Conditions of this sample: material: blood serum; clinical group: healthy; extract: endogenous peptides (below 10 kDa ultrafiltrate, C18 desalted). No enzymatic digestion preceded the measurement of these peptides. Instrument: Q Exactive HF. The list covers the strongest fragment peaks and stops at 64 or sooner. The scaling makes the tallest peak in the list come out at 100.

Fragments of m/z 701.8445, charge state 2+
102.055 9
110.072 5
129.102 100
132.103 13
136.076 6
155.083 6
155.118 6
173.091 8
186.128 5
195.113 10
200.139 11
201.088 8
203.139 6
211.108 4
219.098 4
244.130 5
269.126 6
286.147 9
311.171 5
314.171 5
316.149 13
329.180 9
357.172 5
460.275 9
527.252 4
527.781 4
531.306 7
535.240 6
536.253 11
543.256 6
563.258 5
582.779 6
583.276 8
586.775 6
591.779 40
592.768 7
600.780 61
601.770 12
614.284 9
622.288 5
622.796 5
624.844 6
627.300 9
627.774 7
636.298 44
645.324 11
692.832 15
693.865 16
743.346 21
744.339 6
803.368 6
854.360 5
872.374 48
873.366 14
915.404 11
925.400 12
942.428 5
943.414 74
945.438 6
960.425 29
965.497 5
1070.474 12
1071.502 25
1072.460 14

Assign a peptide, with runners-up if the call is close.
ERQEAEEAKEAL, 0.99

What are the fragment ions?
- 102.06: a1
- 132.10: y1
- 173.09: int(EA-CO)
- 200.14: int(AK)
- 201.09: int(EA)
- 203.14: y2
- 269.13: b2-NH3
- 286.15: b2
- 311.17: int(EAK-H2O)
- 314.17: y3-H2O
- 329.18: int(EAK)
- 460.28: y4
- 527.25: b9-H2O(2+)
- 531.31: y5
- 536.25: b9(2+)
- 543.26: b4
- 591.78: b10-H2O(2+)
- 600.78: b10(2+)
- 614.28: b5
- 627.30: b11-H2O(2+)
- 627.77: b11-NH3(2+)
- 636.30: b11(2+)
- 692.83: precursor-H2O(2+)
- 743.35: b6
- 744.34: b6 iso1
- 854.36: b7-H2O
- 872.37: b7
- 873.37: b7 iso1
- 915.40: a8
- 925.40: b8-H2O
- 943.41: b8
- 1071.50: b9

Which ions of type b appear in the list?
b2, b4, b5, b6, b7, b8, b9, b10 and b11.

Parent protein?
Moesin (MSN, P26038), residues 392 to 403.

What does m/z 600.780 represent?
m/z 600.780 is due to b10(2+), that is, the first 10 residues (ERQEAEEAKE), charge 2+.